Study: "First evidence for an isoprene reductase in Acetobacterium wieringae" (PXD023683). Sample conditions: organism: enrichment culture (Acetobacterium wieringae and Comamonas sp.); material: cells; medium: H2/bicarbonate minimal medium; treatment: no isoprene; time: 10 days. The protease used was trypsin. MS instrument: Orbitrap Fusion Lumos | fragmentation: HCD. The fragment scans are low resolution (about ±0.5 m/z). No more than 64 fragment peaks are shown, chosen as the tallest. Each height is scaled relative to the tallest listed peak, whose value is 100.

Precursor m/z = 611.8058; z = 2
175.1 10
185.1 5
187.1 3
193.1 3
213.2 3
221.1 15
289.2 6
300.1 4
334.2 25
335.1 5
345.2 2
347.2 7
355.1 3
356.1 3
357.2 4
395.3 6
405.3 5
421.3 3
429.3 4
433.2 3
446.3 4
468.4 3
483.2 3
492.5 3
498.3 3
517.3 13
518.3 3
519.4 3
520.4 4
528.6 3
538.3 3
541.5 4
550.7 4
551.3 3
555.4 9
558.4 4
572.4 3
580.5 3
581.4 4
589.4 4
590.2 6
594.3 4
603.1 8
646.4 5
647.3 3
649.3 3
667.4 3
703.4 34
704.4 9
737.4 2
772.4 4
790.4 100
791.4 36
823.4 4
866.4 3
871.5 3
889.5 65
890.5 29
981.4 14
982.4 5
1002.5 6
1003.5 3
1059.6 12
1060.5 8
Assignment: YGIVSGEAVGDR
Estimated confidence: very high
Elemental formula: C52H83N15O19 | Theoretical neutral mass: 1221.5990 Da | Error: -1.6 ppm | Matched intensity: 72% | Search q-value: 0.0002 | Neutral mass: 1221.597 Da | Order taken from the database: G10-D11
Identified fragments:
790.4,y8
889.5,y9
791.4,y8 13C
703.4,y7
890.5,y9 13C
334.2,b3
221.1,b2
517.3,y5
1059.6,y11
175.1,y1
704.4,y7 13C
1060.5,y11 13C
347.2,y3
1002.5,y10
646.4,y6
405.3,a4
446.3,y4
772.4,y8-H2O
429.3,y4-NH3
520.4,b5
871.5,y9-H2O
518.3,y5 13C
1003.5,y10 13C
193.1,a2